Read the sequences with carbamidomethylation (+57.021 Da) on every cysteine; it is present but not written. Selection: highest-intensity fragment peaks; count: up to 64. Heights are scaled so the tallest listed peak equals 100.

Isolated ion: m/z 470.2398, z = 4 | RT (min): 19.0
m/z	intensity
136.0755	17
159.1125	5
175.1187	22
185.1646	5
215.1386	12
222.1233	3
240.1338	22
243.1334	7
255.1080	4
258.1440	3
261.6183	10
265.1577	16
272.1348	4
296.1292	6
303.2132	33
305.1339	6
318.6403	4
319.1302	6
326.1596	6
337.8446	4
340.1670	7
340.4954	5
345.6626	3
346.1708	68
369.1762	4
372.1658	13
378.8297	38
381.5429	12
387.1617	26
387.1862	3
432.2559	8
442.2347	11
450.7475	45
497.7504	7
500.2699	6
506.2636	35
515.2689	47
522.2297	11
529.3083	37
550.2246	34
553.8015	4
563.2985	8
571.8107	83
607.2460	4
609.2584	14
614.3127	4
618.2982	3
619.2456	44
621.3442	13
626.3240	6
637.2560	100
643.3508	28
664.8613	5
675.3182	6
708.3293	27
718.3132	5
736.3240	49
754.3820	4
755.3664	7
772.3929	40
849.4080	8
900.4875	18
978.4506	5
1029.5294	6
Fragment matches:
- 175.1187: y1 +R
- 303.2132: y2 +K
- 432.2559: y3 +E
- 529.3083: y4 +P
- 265.1577: y4^2
- 643.3508: y5 +N
- 772.3929: y6 +E
- 900.4875: y7 +K
- 450.7475: y7^2
- 1029.5294: y8 +E
- 515.2689: y8^2
- 571.8107: y9^2 +L
- 381.5429: y9^3
- 621.3442: y10^2 +V
- 664.8613: y11^2 +S
- 272.1348: b2 +DR
- 387.1617: b3 +D
- 550.2246: b4 +Y
- 637.2560: b5 +S
- 319.1302: b5^2
- 736.3240: b6 +V
- 849.4080: b7 +L
- 978.4506: b8 +E
- 618.2982: b10^2 +KE
- 675.3182: b11^2 +N
- 626.3240: y5-NH3
- 754.3820: y6-H2O
- 755.3664: y6-NH3
- 442.2347: y7-NH3^2
- 506.2636: y8-H2O^2
- 563.2985: y9-NH3^2
- 255.1080: b2-NH3
- 619.2456: b5-H2O
- 718.3132: b6-H2O
- 522.2297: a4
- 609.2584: a5
- 708.3293: a6
- 215.1386: int LE-CO
- 240.1338: int EK-H2O
- 243.1334: int LE
- 258.1440: int EK
- 369.1762: int EKE-H2O
- 387.1862: int EKE
- 500.2699: int LEKE
- 136.0755: imm. Y
Sequence: DRDYSVLEKENPEKR
How sure: 99%
PTMs: none; Formula: C79H128N24O29; Calculated mass: 1876.9279 Da; Precursor error: +1.2 ppm; Bonds covered: 13 of 14; Species: Homo sapiens; Measured neutral mass: 1876.930 Da; Stretches of unproven order: D1-R2

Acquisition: The origin of the sample is Homo sapiens. Experimental condition: strain: HEK293T; material: cells. Peptides were produced with trypsin as the protease. Tandem mass spectra were obtained by HCD.